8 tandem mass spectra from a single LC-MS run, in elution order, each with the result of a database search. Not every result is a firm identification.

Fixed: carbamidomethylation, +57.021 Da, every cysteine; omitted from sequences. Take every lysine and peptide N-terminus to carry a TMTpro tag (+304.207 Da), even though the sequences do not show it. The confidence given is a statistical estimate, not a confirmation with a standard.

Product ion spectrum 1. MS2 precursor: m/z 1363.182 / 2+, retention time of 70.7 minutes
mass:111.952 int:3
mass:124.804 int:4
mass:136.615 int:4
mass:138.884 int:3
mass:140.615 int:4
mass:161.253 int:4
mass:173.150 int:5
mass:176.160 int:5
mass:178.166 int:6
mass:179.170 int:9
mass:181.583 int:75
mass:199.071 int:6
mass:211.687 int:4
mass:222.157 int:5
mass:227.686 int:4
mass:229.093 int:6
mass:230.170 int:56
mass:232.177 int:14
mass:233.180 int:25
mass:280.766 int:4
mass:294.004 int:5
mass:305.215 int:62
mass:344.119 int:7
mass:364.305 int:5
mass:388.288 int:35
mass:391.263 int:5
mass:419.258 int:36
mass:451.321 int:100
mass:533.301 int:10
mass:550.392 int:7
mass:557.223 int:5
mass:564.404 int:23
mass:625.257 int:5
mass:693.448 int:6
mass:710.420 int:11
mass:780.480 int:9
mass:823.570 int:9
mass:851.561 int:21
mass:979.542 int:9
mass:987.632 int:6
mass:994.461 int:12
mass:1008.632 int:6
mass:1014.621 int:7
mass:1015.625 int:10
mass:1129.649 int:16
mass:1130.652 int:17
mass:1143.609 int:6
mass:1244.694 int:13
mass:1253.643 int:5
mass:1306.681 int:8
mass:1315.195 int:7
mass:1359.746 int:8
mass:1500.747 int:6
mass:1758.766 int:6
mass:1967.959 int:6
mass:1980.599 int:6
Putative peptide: NKYDNNEYS[Phospho]ESEIK, probability 0.50; alternatively NKYDNNEY[Phospho]SESEIK, probability 0.45
Protein match: Protein DOP1 homolog PFC0245c (PFC0245c, O97239)
Protein positions: 982-995
Species: Plasmodium falciparum
Measured neutral mass: 2724.349 Da
Ion assignments under the best match:
451.321  y_1
305.215  tag ion
419.258  b_1
564.404  y_2
851.561  b_2
1130.652  b_4 M+1
1129.649  b_4
780.480  y_4
823.570  a_2
1014.621  b_3
344.119  int(DNN)
693.448  y_3
391.263  a_1

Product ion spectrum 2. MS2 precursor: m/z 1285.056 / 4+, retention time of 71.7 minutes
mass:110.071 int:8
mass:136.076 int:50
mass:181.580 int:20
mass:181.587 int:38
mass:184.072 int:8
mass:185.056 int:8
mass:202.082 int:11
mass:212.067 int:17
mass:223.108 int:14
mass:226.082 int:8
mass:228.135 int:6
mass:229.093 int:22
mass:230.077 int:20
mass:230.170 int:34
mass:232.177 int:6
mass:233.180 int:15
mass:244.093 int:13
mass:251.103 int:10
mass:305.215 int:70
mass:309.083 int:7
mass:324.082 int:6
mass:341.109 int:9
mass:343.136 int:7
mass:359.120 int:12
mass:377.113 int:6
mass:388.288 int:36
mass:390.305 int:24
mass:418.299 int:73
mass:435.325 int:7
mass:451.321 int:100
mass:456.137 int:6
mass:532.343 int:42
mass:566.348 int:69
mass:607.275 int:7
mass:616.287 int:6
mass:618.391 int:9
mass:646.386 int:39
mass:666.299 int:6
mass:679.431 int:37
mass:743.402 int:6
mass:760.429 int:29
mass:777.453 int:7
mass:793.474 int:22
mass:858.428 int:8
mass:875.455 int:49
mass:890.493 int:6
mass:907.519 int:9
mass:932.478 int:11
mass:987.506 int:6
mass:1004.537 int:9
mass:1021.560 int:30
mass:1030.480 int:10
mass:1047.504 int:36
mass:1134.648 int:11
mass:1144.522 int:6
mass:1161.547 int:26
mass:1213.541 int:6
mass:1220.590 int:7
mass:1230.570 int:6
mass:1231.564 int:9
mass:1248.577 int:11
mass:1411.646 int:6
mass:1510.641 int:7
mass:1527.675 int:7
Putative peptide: LNNNDGDNSYDNENDM[Oxidation]INNDYNERHS[Phospho]GNNSYINNNLDK, probability 0.45; alternatively LNNNDGDNSYDNENDM[Oxidation]INNDYNERHSGNNS[Phospho]YINNNLDK, probability 0.40
Measured neutral mass: 5136.195 Da
Ion assignments under the best match:
451.321  y_1
418.299  b_1
305.215  tag ion
566.348  y_2
136.076  imm. Y
875.455  b_5
532.343  b_2
646.386  b_3
679.431  y_3
1047.504  b_7
1021.560  y_6
760.429  b_4
1161.547  b_8
390.305  a_1
793.474  y_4
229.093  int(NN)
230.077  int(ND)
223.108  int(SY-28)
244.093  int(NE)
359.120  int(DNE)
202.082  int(NS)
1248.577  b_9
932.478  b_6
1134.648  y_7
1030.480  b_7-17
251.103  int(SY)
341.109  int(DNE-18)
907.519  y_5
1004.537  y_6-17
1231.564  b_9-17
618.391  a_3
858.428  b_5-17
110.071  imm. H
226.082  int(NE-18)
184.072  int(NS-18)
1220.590  a_9
343.136  int(NNN)
228.135  int(IN)
1230.570  b_9-18
1144.522  b_8-17
743.402  b_4-17
1411.646  b_10
377.113  int(NDM[Oxidation])
890.493  y_5-17

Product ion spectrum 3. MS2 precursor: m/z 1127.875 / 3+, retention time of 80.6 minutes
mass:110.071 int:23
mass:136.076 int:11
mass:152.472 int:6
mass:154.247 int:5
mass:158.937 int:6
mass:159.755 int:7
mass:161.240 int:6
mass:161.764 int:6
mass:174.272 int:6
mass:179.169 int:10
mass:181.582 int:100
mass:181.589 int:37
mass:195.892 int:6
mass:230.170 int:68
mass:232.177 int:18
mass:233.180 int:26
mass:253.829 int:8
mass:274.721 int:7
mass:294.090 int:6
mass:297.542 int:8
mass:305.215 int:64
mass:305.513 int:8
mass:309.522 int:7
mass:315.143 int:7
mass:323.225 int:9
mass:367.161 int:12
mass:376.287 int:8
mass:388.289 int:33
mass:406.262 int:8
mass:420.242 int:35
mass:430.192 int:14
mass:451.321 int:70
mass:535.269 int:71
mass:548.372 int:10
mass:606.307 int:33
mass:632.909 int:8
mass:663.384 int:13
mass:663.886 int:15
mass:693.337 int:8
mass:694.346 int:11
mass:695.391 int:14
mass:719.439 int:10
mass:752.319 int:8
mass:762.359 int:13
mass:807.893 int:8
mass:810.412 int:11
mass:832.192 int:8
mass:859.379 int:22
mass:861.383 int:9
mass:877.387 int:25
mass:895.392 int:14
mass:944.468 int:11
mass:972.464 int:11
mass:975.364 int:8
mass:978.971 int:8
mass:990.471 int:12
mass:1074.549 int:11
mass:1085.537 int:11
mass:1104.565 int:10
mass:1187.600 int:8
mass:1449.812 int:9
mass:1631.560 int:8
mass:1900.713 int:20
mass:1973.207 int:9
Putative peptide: DDASS[Phospho]DILTATTSTNDM[Oxidation]KDEDK, probability 0.80
Measured neutral mass: 3380.603 Da
Ion assignments:
535.269  b_2
451.321  y_1
305.215  tag ion
420.242  b_1
606.307  b_3
877.387  b_6-98
695.391  y_3
762.359  b_5-98
990.471  b_7-98
810.412  y_4
693.337  b_4
975.364  b_6

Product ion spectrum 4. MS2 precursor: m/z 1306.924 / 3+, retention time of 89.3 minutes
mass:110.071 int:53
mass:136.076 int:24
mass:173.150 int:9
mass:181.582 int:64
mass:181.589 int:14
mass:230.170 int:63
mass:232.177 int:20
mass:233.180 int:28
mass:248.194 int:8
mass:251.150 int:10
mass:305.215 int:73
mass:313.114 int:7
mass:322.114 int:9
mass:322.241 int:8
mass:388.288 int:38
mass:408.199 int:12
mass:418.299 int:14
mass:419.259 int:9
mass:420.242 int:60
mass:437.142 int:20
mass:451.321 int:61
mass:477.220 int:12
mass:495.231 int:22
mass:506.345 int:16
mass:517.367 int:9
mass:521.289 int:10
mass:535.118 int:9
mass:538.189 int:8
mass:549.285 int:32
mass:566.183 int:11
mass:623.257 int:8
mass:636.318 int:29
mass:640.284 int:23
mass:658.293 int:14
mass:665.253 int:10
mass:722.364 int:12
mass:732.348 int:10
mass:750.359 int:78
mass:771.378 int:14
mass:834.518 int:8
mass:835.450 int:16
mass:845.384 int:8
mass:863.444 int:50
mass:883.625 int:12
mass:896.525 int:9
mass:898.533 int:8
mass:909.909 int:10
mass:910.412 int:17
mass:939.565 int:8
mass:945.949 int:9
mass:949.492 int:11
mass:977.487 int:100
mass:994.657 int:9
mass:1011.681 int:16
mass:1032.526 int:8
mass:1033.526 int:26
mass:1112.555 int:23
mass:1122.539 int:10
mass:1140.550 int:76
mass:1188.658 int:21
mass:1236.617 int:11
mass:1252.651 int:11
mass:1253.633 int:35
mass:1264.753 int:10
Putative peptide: DESNLNYLHS[Phospho]DDEVFM[Oxidation]DNS[Phospho]SDQKK, probability 0.55; alternatively DESNLNYLHS[Phospho]DDEVFM[Oxidation]DNSS[Phospho]DQKK, probability 0.40
Protein match: PH domain-containing protein (PF3D7_1141300, Q8IHV2)
Protein positions: 217-240
Species: Plasmodium falciparum
Measured neutral mass: 3917.750 Da
Ion assignments under the best match:
977.487  b_6
750.359  b_4
1140.550  b_7
305.215  tag ion
451.321  y_1
420.242  b_1
110.071  imm. H
863.444  b_5
1253.633  b_8
549.285  b_2
636.318  b_3
136.076  imm. Y
1112.555  a_7
910.412  b_13-98^2 M+1
835.450  a_5
1011.681  y_3
506.345  y_3^2
722.364  a_4
883.625  y_2
949.492  a_6
1236.617  b_8-17
909.909  b_13-98^2
521.289  a_2
251.150  int(LH)
1122.539  b_7-18
732.348  b_4-18
994.657  y_3-17
535.118  int(HS[Phospho]DD)
845.384  b_12-98^2

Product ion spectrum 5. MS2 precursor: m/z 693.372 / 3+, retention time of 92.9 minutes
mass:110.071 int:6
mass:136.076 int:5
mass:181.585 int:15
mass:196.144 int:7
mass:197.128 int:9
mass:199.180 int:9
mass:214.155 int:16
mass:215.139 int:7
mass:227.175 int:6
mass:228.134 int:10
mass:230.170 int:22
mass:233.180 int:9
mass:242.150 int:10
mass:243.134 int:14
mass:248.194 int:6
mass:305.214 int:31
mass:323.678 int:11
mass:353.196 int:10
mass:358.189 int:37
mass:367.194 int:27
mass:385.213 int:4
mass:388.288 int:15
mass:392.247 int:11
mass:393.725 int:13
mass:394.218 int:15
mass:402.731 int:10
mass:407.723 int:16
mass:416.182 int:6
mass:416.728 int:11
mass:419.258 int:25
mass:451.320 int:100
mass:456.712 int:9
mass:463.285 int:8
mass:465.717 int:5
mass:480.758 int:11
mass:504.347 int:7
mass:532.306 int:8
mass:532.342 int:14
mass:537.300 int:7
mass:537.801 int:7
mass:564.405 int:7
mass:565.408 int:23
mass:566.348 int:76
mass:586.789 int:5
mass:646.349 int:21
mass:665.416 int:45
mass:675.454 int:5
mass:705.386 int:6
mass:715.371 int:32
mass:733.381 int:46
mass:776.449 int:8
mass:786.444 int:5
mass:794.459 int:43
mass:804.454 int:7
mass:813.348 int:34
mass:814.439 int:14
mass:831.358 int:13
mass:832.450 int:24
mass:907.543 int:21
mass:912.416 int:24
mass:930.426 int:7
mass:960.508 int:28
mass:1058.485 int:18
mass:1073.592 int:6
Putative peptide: SAS[Phospho]NSVQIIEVDK, probability 0.99
Calculated mass: 2077.0953 Da
Bonds covered: 10 of 12
Protein match: Regulator of chromosome condensation, putative (PF3D7_0418600, Q8I1Q1)
Protein positions: 1708-1720
Species: Plasmodium falciparum
Measured neutral mass: 2077.094 Da
Ion assignments:
451.320  y_1
566.348  y_2
733.381  b_5-98
665.416  y_3
794.459  y_4
813.348  b_5-18
305.214  tag ion
960.508  b_7-98
832.450  b_6-98
912.416  b_6-18
907.543  y_5
646.349  b_4-98
1058.485  b_7
214.155  int(QI-28)
243.134  int(IE)
831.358  b_5
392.247  b_1
228.134  int(VQ)
242.150  int(QI)
199.180  int(II-28)
463.285  b_2
532.306  b_3-98
776.449  y_4-18
930.426  b_6
215.139  int(IE-28)
1073.592  b_8-98
227.175  int(II)

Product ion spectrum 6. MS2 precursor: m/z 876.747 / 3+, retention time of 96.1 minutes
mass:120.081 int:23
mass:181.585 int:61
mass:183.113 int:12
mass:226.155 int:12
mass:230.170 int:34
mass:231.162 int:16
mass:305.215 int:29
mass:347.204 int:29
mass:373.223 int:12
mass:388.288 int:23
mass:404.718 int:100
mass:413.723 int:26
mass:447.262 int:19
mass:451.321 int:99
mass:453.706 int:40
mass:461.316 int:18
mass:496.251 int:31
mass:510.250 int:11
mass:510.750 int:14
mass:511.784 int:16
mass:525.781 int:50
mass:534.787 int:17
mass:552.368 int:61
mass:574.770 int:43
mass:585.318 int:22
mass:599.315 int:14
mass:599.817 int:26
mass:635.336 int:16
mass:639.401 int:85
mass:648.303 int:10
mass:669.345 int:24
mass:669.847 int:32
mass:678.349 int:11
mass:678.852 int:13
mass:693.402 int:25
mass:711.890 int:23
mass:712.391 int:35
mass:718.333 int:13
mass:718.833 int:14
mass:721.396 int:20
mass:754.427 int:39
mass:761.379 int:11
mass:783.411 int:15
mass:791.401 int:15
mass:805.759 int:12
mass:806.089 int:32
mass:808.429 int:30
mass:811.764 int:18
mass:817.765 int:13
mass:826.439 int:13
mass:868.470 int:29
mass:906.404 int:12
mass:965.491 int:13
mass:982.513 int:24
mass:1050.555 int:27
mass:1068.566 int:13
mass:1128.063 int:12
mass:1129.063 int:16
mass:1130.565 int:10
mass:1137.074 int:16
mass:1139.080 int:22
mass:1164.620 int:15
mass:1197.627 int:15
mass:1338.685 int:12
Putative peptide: RYS[Phospho]DIEFAS[Phospho]LNNDSTK, probability 0.99
Calculated mass: 2627.2167 Da
Bonds covered: 11 of 15
Protein match: Mannose-6-phosphate isomerase, putative (PF3D7_0801800, Q8IAL6)
Protein positions: 223-238
Species: Plasmodium falciparum
Measured neutral mass: 2627.219 Da
Ion assignments:
404.718  b_4-98^2
451.321  y_1
639.401  y_3
552.368  y_2
525.781  b_6-98^2
574.770  b_6^2
453.706  b_4^2
754.427  y_4
808.429  b_4-98
868.470  y_5
347.204  b_3-98^2
305.215  tag ion
1050.555  b_6-98
693.402  b_3-98
982.513  y_6
120.081  imm. F
461.316  b_1
231.162  b_1^2
1164.620  y_8-98
1197.627  b_7-98
599.315  b_7-98^2
718.833  b_9-98^2 M+1
510.750  b_5^2 M+1
965.491  y_6-17
718.333  b_9-98^2
906.404  b_4
510.250  b_5^2
648.303  b_7^2

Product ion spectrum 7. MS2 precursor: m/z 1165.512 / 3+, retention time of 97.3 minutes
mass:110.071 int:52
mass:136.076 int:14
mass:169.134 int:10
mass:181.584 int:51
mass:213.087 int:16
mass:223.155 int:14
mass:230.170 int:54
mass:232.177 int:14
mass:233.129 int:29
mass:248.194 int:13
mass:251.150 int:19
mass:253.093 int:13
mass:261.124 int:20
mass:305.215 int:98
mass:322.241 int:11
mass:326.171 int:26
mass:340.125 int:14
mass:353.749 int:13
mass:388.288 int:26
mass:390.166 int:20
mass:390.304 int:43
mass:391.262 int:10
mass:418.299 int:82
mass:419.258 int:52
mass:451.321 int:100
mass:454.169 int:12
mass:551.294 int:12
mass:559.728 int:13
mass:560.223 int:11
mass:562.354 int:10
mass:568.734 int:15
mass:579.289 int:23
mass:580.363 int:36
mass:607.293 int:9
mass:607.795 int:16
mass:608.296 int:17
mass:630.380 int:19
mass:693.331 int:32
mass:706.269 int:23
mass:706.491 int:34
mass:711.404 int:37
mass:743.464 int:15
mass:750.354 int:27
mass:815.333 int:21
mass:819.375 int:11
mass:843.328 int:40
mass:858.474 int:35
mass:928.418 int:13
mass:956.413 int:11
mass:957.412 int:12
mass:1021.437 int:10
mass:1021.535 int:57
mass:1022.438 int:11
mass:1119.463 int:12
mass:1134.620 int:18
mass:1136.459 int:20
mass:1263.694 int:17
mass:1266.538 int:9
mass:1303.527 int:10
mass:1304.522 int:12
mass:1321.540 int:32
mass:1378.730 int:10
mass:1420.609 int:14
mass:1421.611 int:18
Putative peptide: NCNGS[Phospho]SDDANVPYENSDHLYFMEK, probability 0.65; alternatively NCNGSS[Phospho]DDANVPYENSDHLYFMEK, probability 0.30
Protein match: AP2 domain transcription factor (PF3D7_0604100, C6KSN9)
Protein positions: 1837-1860
Species: Plasmodium falciparum
Measured neutral mass: 3493.514 Da
Ion assignments under the best match:
451.321  y_1
305.215  tag ion
1021.535  y_5
110.071  imm. H
419.258  b_1
711.404  y_3
580.363  y_2
858.474  y_4
1321.540  b_10-98
693.331  b_3
750.354  b_4
579.289  b_2
706.269  int(PYENSD)
390.166  int(PYE)
1136.459  b_8-98
1421.611  b_11-98 M+1
1134.620  y_6
136.076  imm. Y
340.125  int(SDH)
1420.609  b_11-98
551.294  a_2
454.169  int(NSDH)
1022.438  b_7-98 M+1
819.375  b_5-98
391.262  a_1
1021.437  b_7-98
562.354  y_2-18

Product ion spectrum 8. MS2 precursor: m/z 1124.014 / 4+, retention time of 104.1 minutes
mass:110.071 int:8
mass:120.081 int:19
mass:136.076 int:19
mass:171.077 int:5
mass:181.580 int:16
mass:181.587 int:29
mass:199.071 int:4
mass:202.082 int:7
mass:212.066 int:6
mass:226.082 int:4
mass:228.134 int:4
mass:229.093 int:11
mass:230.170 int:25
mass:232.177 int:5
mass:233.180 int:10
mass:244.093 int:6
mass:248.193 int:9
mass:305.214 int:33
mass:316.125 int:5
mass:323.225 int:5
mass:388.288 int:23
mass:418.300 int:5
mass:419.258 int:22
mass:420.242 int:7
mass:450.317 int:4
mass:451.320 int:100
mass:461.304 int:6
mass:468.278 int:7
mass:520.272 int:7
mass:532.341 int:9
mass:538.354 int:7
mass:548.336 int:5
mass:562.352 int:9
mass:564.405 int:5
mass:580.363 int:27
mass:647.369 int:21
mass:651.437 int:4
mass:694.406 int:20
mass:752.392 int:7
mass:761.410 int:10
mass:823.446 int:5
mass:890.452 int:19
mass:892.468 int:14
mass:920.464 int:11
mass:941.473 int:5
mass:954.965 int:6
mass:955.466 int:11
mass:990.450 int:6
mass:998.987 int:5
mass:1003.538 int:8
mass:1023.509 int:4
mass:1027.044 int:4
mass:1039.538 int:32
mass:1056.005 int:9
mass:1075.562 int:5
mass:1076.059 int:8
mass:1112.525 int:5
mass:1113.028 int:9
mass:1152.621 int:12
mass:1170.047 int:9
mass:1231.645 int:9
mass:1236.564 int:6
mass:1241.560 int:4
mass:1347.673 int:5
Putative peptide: NIDNELIDDRYNESNNNCSETSNNLLFS[Phospho]ENEK, probability 0.99
Calculated mass: 4492.0259 Da
Bonds covered: 14 of 31
Protein match: Phospholipid-transporting ATPase, putative (PF3D7_1223400, Q8I5I3)
Protein positions: 227-258
Species: Plasmodium falciparum
Measured neutral mass: 4492.027 Da
Ion assignments:
451.320  y_1
305.214  tag ion
1039.538  y_6-98
580.363  y_2
419.258  b_1
647.369  b_3
694.406  y_3
120.081  imm. F
890.452  b_5
136.076  imm. Y
892.468  y_5-98
1152.621  y_7-98
955.466  b_13^2 M+1
229.093  int(NN)
761.410  b_4
562.352  y_2-18
532.341  b_2
1113.028  b_16^2 M+1
1231.645  b_8
1003.538  b_6
520.272  y_6-98^2
202.082  int(SN)
954.965  b_13^2
990.450  y_5
244.093  int(NE)
823.446  y_4
1112.525  b_16^2
316.125  int(SNN)
228.134  int(NL)
226.082  int(NE-18)

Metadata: Sample from Plasmodium falciparum 3D7. Recorded for this sample: strain: 3D7; material: schizonts; treatment: compound 2 for 2 h then washout for 15 min; extract: phosphopeptides (SMOAC TiO2 and Fe-NTA), high pH reversed-phase fraction; tmt mix: PKG-GFP control, pkg T695A and pkg T695E lines (rapamycin treated), 3 biological x 2 technical replicates; fraction: 4. Digestion was done with trypsin. Fragmentation by HCD; spectra measured on Orbitrap Eclipse.